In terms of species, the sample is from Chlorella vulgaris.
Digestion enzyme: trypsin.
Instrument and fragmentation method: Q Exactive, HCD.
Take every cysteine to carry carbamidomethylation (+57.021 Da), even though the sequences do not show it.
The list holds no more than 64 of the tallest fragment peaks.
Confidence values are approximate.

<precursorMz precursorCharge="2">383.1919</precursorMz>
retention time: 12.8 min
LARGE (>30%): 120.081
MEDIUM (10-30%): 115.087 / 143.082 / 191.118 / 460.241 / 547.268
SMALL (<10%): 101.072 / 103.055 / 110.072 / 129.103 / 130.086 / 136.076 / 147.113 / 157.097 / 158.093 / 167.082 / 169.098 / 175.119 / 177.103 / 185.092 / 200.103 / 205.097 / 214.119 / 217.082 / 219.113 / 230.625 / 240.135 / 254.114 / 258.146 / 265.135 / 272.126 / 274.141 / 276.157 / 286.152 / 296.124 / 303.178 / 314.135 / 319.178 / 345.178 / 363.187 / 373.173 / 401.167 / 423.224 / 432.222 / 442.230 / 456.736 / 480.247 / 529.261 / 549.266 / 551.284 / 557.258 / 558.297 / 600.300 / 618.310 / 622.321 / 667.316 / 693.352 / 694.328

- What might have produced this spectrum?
  - FASPSEK | 99%

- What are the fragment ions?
  120.081 [F immonium]; 191.118 [a2]; 547.268 [y5]; 460.241 [y4]; 618.310 [y6]; 219.113 [b2]; 129.103 [y1-18]; 276.157 [y2]; 147.113 [y1]; 258.146 [y2-18]; 363.187 [y3]; 130.086 [y1-17]; 185.092 [int SP]; 157.097 [int SP-28]; 600.300 [y6-18]; 314.135 [int PSE]; 529.261 [y5-18]; 296.124 [int PSE-18]; 254.114 [int SPS-18]; 401.167 [int SPSE]; 442.230 [y4-18]; 265.135 [y5-18(2+)]; 167.082 [int SP-18]; 230.625 [y4(2+)]; 345.178 [y3-18]; 274.141 [y5(2+)]; 217.082 [int SE]; 272.126 [int SPS]
Another precursor seems to contribute: AAAAGFEK [z=2] - 143.082 [b2]; 214.119 [b3]; 423.224 [y3]; 480.247 [y4]; 551.284 [y5]; 622.321 [y6]